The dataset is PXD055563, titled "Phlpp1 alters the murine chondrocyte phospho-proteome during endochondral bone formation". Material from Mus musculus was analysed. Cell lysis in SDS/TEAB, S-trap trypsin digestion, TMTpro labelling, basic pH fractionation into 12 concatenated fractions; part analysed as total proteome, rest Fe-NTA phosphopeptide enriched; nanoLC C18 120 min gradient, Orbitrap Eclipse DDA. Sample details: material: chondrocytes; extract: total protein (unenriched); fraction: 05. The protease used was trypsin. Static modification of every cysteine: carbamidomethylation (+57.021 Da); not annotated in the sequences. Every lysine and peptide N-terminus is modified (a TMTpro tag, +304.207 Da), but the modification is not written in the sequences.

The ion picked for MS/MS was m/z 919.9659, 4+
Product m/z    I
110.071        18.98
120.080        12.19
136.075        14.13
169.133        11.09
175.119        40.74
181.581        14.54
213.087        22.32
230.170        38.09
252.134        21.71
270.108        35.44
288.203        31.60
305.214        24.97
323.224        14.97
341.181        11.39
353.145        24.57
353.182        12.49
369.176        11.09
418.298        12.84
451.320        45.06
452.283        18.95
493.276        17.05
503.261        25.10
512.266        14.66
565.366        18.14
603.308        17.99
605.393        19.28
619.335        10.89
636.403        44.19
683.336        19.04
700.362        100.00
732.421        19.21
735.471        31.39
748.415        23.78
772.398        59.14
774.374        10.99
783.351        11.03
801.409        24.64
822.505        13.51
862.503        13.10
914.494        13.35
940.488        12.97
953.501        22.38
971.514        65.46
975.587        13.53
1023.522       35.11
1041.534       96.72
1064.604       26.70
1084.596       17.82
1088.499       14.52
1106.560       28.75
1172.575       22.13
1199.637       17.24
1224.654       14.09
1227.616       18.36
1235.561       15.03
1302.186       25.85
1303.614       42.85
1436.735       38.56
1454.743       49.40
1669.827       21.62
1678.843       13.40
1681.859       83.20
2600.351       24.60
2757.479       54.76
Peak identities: y1 +R at 175.119; y2 +L at 288.203; y6 at 774.374; y10 at 1088.499; y11 +F at 1235.561; y22++ at 1172.575; b1 +F at 452.283; b2 +L at 565.366; b3 +A at 636.403; b4 +V at 735.471; b5 +S at 822.505; b7 +QN at 1064.604; F immonium at 120.080; tag ion at 305.214
Plausible peptides:
1. FLAVSQNPGDVLTPVPTGSQEFGAADQQDDLR (90%)
Modified residues: only the fixed ones
Chemical formula: C154[13C]7H251N41[15N]2O55
Theoretical neutral mass: 3675.8341 Da
Backbone bonds with an ion: 12 of 31
Source protein: Golgin subfamily A member 2 (Golga2, Q921M4)
Position in protein: 900-931